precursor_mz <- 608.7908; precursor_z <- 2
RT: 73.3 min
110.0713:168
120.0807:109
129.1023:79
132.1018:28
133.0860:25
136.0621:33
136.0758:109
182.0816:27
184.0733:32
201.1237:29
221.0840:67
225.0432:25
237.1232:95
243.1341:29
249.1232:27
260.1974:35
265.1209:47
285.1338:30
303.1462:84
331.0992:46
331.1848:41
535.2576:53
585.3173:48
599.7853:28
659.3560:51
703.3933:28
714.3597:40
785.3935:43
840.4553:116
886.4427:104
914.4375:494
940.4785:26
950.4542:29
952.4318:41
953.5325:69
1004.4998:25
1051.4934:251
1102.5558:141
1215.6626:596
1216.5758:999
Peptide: RWLEEAEHF
Probability correct: 99%
Modifications: none; Precursor mass error: -0.2 ppm; Bond coverage: 5 of 8; Source protein: Tetratricopeptide repeat protein 7A (TTC7A, Q9ULT0); Residues: 463-471; Species: Homo sapiens
Peak annotations: 303.1462 is y2, 585.3173 is b4, 714.3597 is b5, 785.3935 is b6, 914.4375 is b7, 1051.4934 is b8, 285.1338 is y2-H2O, 886.4427 is a7, 599.7853 is p-H2O++, 1216.5758 is p, 110.0713 is imm(H), 120.0807 is imm(F)

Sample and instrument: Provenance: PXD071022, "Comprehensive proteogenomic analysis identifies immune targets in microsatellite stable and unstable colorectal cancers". The sample was prepared from Homo sapiens. HLA class I immunopeptidomics of primary colorectal tumours was combined with matched RNA-seq. The aim was to find tumour-associated and aberrantly expressed tumour-specific antigens, and to test whether microsatellite-stable tumours are antigen poor compared with microsatellite-unstable ones. Each tumour gave one immunoprecipitation, injected twice. Experimental condition: material: primary tumor tissue (large intestine); clinical group: colorectal adenocarcinoma; extract: HLA class I peptides (W6/32 immunoprecipitation). Sample preparation did not include digestion with a protease. Which instrument? Orbitrap Ascend.